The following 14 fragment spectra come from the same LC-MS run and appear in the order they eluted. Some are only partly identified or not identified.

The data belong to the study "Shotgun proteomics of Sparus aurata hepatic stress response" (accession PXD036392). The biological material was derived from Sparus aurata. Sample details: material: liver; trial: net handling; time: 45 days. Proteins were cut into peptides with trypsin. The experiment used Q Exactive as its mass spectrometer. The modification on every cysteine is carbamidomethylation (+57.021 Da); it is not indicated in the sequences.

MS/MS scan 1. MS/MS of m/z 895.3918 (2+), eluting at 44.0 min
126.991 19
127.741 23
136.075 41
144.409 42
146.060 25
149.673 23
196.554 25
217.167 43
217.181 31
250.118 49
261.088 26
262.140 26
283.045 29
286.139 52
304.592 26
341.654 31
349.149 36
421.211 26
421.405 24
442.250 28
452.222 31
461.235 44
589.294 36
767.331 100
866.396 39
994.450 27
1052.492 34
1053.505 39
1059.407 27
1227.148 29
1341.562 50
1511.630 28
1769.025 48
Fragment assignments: 262.140 = y2, 461.235 = y4, 589.294 = y5, 1052.492 = y9, 1341.562 = y11, 286.139 = b3, 136.075 = Y immonium, 1053.505 = y9 iso1
Likeliest peptide: VADYCESNYVQAQDK
P(correct): 90%
PTMs: only the fixed ones
Intensity explained: 28%
Neutral mass: 1788.769 Da
Likely also present: NYATDDDQVAEDNYR (2+), giving 349.149 = b3, 452.222 = y3, 767.331 = y6, 866.396 = y7, 994.450 = y8, 1511.630 = y13

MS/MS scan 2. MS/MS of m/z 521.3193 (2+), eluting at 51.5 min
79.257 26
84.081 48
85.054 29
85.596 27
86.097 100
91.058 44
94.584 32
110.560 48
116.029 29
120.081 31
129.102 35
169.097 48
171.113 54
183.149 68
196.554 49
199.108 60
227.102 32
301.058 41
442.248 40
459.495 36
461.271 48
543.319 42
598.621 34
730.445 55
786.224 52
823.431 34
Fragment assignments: 461.271 = y5, 730.445 = y8, 199.108 = b2, 129.102 = y1-H2O, 543.319 = y6-NH3, 171.113 = a2, 84.081 = K-NH3 immonium, 86.097 = L/I immonium
Likeliest peptide: TPIAVVSAGVK
P(correct): 90%
PTMs: none
Intensity explained: 39%
Neutral mass: 1040.624 Da

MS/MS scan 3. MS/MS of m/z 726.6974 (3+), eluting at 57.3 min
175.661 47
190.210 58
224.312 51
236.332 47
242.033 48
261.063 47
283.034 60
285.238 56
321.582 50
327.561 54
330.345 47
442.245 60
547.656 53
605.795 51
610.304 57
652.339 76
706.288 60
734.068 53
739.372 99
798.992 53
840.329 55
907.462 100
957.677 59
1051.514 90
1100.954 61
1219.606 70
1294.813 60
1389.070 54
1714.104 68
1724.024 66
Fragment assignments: 652.339 = y6, 739.372 = y7, 907.462 = y9, 1051.514 = y11, 1219.606 = y13, 610.304 = y13++
Likeliest peptide: LSTQSSQVGAPASGPASAGTFTR
P(correct): 60%
Neutral mass: 2177.070 Da

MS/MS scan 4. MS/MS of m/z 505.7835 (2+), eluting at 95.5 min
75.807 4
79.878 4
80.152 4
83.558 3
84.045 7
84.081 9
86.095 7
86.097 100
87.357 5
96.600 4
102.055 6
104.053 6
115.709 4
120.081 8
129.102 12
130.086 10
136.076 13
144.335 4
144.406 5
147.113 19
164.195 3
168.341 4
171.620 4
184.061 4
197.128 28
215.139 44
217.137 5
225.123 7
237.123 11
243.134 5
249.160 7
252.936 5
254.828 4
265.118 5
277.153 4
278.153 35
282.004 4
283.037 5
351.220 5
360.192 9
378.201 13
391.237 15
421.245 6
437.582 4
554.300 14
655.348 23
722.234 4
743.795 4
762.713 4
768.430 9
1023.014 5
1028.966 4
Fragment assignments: 147.113 = y1, 278.153 = y2, 391.237 = y3, 554.300 = y4, 655.348 = y5, 768.430 = y6, 243.134 = b2, 129.102 = y1-H2O, 130.086 = y1-NH3, 225.123 = b2-H2O, 102.055 = a1, 215.139 = a2, 237.123 = internal-TY-CO, 249.160 = internal-YI-CO, 265.118 = internal-TY, 277.153 = internal-YI, 360.192 = internal-LTY-H2O, 378.201 = internal-LTY, 84.045 = E-H2O immonium, 84.081 = K-NH3 immonium, 86.097 = L/I immonium, 104.053 = M immonium, 136.076 = Y immonium
Likeliest peptide: ELLTYIMK
P(correct): 99%
PTMs: none
Intensity explained: 71%
Neutral mass: 1009.552 Da

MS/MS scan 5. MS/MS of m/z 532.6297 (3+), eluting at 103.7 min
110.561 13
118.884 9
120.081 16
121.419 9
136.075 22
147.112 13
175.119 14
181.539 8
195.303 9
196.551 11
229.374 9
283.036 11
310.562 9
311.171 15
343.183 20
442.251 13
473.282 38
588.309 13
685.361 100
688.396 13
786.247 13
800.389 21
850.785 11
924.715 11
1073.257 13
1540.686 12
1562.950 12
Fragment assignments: 175.119 = y1, 473.282 = y4, 588.309 = y5, 685.361 = y6, 343.183 = y6++, 800.389 = y7, 311.171 = b3-H2O
Likeliest peptide: VQTVVGLVDPDQLGR
P(correct): 90%
PTMs: none
Intensity explained: 48%
Neutral mass: 1594.867 Da

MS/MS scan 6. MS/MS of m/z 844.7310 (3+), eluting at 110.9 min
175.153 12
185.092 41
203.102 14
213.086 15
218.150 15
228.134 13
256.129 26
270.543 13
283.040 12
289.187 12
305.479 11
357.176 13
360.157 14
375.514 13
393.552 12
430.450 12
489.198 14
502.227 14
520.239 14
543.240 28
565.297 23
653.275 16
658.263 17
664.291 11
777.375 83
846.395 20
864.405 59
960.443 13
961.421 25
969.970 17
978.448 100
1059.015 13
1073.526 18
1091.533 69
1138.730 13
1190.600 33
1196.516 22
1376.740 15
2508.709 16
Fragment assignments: 218.150 = y2, 289.187 = y3, 565.297 = y5, 777.375 = y7, 864.405 = y8, 978.448 = y9, 1091.533 = y10, 1190.600 = y11, 203.102 = b2, 653.275 = b6, 846.395 = y8-H2O, 960.443 = y9-H2O, 961.421 = y9-NH3, 1073.526 = y10-H2O, 185.092 = b2-H2O, 256.129 = b3-H2O, 357.176 = b4-H2O, 520.239 = b5-H2O, 213.086 = internal-DP, 228.134 = internal-IN, 360.157 = internal-PDF, 489.198 = internal-PDFE, 543.240 = internal-PSTQE
Likeliest peptide: TTATYDPSTQEFVINSPDFEAAK
P(correct): 90%
PTMs: none
Intensity explained: 75%
Neutral mass: 2531.171 Da

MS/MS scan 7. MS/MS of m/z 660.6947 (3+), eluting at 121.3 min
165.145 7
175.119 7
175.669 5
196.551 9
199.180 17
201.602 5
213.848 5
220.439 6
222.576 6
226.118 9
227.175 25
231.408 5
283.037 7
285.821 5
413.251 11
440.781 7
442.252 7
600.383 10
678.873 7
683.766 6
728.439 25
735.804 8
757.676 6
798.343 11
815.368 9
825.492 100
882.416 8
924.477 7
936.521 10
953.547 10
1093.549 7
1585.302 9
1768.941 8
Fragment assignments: 175.119 = y1, 600.383 = y6, 728.439 = y8, 825.492 = y9, 413.251 = y9++, 953.547 = y10, 815.368 = b8, 936.521 = y10-NH3, 798.343 = b8-NH3, 199.180 = internal-LL-CO, 226.118 = internal-QP, 227.175 = internal-LL
Likeliest peptide: LGDVCVGNVLQPGAGALLAR
P(correct): 90%
PTMs: only the fixed ones
Intensity explained: 64%
Neutral mass: 1979.062 Da

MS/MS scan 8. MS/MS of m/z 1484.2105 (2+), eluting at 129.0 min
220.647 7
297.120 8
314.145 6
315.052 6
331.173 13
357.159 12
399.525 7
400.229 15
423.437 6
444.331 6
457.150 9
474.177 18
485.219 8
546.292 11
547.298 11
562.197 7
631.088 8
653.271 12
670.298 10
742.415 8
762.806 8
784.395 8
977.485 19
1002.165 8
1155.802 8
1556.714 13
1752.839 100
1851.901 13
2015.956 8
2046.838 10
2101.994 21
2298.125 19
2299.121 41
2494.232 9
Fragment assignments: 400.229 = y3, 547.298 = y4, 977.485 = y8, 1556.714 = y14, 1752.839 = y16, 1851.901 = y17, 2101.994 = y19, 2298.125 = y21, 2494.232 = y23, 314.145 = b3, 474.177 = b4, 670.298 = b6, 297.120 = b3-NH3, 457.150 = b4-NH3, 653.271 = b6-NH3, 357.159 = internal-CPV, 485.219 = internal-QCPV, 546.292 = internal-PVSYV, 2299.121 = y21 iso1
Likeliest peptide: ANQCPVPVSYVPVSFSGNSPTMTFPQR
P(correct): 90%
PTMs: only the fixed ones
Intensity explained: 75%
Neutral mass: 2966.406 Da

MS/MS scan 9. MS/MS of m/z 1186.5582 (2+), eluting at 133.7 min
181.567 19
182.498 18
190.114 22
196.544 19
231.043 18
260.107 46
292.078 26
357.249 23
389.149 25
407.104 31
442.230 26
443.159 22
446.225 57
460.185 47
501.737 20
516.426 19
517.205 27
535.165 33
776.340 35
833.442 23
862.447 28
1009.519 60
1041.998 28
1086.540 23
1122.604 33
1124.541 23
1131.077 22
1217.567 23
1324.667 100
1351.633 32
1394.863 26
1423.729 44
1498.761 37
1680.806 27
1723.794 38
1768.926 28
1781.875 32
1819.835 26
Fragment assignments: 357.249 = y3, 862.447 = y8, 1009.519 = y9, 1122.604 = y10, 1324.667 = y12, 1423.729 = y13, 1781.875 = y16, 260.107 = b2, 389.149 = b3, 460.185 = b4, 443.159 = b4-NH3
Likeliest peptide: MQEAMTQEVSDIFSDTTTPIK
P(correct): 99%
PTMs: none
Intensity explained: 39%
Neutral mass: 2371.102 Da

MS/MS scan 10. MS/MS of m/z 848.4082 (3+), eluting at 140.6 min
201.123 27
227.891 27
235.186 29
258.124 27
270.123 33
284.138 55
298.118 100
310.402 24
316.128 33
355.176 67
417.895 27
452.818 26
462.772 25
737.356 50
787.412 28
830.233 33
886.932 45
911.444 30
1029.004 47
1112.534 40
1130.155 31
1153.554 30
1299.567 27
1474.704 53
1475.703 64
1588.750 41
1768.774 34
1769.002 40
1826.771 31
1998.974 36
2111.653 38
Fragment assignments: 737.356 = y6, 1112.534 = y9, 1474.704 = y12, 1588.750 = y13, 886.932 = y15++, 316.128 = b2, 298.118 = b2-H2O, 355.176 = internal-PWA, 1475.703 = y12 iso1
Likeliest peptide: EWATPWAINPQHFLDQNSNFK
P(correct): 90%
PTMs: none
Intensity explained: 41%
Neutral mass: 2542.203 Da

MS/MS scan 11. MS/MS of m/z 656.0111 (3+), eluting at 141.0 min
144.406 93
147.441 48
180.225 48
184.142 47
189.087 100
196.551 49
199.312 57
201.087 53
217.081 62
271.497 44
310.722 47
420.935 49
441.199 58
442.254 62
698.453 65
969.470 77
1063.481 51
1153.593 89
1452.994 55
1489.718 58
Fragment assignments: 969.470 = y8, 1153.593 = y10, 217.081 = b2, 189.087 = a2
Likeliest peptide: SEAEIAVIALETLEGHQR
P(correct): 60%
Neutral mass: 1965.011 Da

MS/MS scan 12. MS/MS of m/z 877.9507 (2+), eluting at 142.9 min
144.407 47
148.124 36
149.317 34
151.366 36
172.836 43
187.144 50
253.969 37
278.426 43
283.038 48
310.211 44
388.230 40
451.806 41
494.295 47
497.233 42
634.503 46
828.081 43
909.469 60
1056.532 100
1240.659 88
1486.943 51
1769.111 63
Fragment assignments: 494.295 = y4, 909.469 = y9, 1056.532 = y10, 1240.659 = y12, 497.233 = b6-H2O
Likeliest peptide: AGASEVAIFGAASELFSK
P(correct): 60%
Neutral mass: 1753.887 Da

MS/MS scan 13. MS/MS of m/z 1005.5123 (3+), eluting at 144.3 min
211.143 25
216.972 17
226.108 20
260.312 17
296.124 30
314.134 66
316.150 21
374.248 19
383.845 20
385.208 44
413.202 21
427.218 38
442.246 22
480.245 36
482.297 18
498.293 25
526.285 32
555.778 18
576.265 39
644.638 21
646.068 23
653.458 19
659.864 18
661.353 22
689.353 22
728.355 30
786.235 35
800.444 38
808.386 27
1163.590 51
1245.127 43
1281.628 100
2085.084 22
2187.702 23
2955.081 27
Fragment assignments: 480.245 = y4, 728.355 = y6, 1281.628 = y11, 1163.590 = y20++, 1245.127 = y21++, 211.143 = b2, 427.218 = b4, 526.285 = b5, 689.353 = b6, 316.150 = y3-NH3, 498.293 = a5, 661.353 = a6, 296.124 = internal-PTD-H2O, 314.134 = internal-PTD, 413.202 = internal-PTDV, 576.265 = internal-PTDVY
Likeliest peptide: LPTDVYPVNYGLCLKPDLIDFTFEGK
P(correct): 90%
PTMs: only the fixed ones
Intensity explained: 57%
Neutral mass: 3013.515 Da

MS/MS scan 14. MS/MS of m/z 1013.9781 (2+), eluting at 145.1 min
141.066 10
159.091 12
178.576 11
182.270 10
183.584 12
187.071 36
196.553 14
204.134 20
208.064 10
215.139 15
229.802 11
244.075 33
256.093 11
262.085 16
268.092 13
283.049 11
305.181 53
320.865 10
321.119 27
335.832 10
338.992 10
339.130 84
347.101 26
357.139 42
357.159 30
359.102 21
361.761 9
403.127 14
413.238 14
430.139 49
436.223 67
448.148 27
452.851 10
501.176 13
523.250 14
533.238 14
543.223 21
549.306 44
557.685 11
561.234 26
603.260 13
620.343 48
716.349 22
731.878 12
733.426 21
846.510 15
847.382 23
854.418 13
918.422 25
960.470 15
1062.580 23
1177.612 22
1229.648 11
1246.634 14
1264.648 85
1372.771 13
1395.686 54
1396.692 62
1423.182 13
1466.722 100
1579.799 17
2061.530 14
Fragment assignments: 204.134 = y2, 305.181 = y3, 436.223 = y4, 549.306 = y5, 620.343 = y6, 733.426 = y7, 846.510 = y8, 1062.580 = y10, 1177.612 = y11, 1264.648 = y12, 1395.686 = y13, 1466.722 = y14, 1579.799 = y15, 187.071 = b2, 347.101 = b3, 448.148 = b4, 561.234 = b5, 1246.634 = y12-H2O, 430.139 = b4-H2O, 543.223 = b5-H2O, 533.238 = a5, 215.139 = internal-TI, 244.075 = internal-CT-H2O, 262.085 = internal-CT, 413.238 = internal-DLLA, 1396.692 = y13 iso1
Likeliest peptide: ADCTIAMSDTDLLALMTGK
P(correct): 99%
PTMs: only the fixed ones
Intensity explained: 61%
Neutral mass: 2025.942 Da